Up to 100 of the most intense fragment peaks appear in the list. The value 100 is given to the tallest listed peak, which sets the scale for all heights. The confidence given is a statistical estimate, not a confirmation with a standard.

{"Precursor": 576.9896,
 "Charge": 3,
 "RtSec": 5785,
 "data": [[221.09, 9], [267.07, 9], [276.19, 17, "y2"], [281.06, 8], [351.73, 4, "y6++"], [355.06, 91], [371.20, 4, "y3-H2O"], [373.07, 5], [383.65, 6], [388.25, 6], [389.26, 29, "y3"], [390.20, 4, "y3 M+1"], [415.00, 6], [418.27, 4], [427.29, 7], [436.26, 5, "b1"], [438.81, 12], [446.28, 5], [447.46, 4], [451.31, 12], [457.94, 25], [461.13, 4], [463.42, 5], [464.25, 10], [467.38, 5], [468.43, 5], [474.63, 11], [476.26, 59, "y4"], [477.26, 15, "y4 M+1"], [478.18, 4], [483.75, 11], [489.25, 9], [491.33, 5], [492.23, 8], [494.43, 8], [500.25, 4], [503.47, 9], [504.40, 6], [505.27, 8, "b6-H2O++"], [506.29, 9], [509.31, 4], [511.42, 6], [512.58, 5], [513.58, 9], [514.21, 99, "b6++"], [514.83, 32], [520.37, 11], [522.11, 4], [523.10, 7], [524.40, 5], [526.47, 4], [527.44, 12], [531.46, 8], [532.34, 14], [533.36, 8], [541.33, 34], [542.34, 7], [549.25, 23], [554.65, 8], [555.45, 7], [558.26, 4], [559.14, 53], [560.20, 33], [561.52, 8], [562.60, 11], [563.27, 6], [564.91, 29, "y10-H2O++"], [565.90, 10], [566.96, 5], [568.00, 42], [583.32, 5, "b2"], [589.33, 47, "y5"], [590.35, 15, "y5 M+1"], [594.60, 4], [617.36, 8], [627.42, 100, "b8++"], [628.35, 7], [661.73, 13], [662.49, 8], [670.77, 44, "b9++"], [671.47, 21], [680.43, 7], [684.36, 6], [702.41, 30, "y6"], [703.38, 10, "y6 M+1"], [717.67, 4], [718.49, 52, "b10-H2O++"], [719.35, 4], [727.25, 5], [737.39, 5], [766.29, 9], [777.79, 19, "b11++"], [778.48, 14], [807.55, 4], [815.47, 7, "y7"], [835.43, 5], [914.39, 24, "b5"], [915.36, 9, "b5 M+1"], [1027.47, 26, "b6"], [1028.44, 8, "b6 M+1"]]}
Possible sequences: {"(+304.21)-MFSDEILLSLTR": "99%"}
Modified residues: a TMTpro tag on the N-terminus
Monoisotopic mass: 1727.9452 Da
Mass error: +1.0 ppm
Intensity explained: 45%
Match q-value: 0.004
Protein: Protein O-glucosyltransferase 3 (POGLUT3, Q7Z4H8)

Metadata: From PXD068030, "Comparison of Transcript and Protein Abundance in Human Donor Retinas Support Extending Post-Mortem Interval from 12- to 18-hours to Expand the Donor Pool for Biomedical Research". Organism of origin: Homo sapiens. Sample details: material: retina (macular punch inferior to fovea); mixed in multiplex: post-mortem interval 12 h and 18 h, 7 donors; fraction: high pH fraction 31% acetonitrile. Proteins were digested with trypsin. Which instrument and fragmentation? Orbitrap Eclipse and CID. MS2 resolution: low (0.5 m/z tolerance).